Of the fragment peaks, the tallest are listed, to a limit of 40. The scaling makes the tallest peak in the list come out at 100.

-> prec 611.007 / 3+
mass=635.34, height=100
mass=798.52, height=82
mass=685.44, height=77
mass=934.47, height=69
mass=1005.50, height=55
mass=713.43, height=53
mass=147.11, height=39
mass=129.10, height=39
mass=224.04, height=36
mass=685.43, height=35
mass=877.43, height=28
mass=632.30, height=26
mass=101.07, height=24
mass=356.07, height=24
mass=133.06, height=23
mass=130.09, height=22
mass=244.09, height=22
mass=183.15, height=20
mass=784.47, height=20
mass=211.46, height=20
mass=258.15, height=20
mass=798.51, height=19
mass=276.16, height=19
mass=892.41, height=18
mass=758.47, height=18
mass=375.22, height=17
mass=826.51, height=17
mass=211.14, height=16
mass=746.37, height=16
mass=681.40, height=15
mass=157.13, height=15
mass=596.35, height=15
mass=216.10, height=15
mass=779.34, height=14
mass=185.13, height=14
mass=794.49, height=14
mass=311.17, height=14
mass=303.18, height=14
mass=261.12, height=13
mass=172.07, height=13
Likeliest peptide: KRELSVLAGNQPYVEK, near certain, 99%
Chemical formula: C81H135N23O25; Bonds covered: 8 of 15; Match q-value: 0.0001; Taxon: Bacillus subtilis; Observed mass: 1829.999 Da; Residues the ladder does not order: K1-V6, N10-Q11, P12-Y13
Fragment matches: Imm-Q at 101.07, y1-H2O at 129.10, y1-NH3 at 130.09, y1 at 147.11, int LA-CO at 157.13, int GN at 172.07, int LA at 185.13, y2-H2O at 258.15, int PY at 261.12, y2 at 276.16, y3 at 375.22, b5-H2O at 596.35, y5 at 635.34, a6 at 685.44, b6 at 713.43, y6-NH3 at 746.37, a7 at 798.52, b7 at 826.51, y7 at 877.43, y8 at 934.47, y9 at 1005.50

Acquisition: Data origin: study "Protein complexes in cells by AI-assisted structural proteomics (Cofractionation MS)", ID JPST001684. Organism(s): Bacillus subtilis subsp. subtilis str. 168. Recorded for this sample: strain: 168. Proteolysis was carried out with trypsin. Instrument of acquisition: Q Exactive.